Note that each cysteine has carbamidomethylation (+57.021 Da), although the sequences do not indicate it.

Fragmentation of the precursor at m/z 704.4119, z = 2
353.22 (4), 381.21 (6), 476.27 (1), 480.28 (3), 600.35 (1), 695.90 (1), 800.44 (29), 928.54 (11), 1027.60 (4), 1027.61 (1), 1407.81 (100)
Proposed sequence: LN(-17.03)GIVKPNLFPGR 35%
Precursor neutral mass: 1406.809 Da
Peak annotations:
353.22 4 b7 2+
381.21 6 b4
476.27 1 y4
480.28 3 b5
600.35 1 n/a
695.90 1 prec-NH3 2+
800.44 29 y7
928.54 11 y8
1027.60 4 n/a
1027.61 1 y9
1407.81 100 prec

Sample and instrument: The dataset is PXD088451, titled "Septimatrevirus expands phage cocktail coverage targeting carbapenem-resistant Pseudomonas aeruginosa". The enzyme used for digestion was trypsin. Source instrument: timsTOF HT.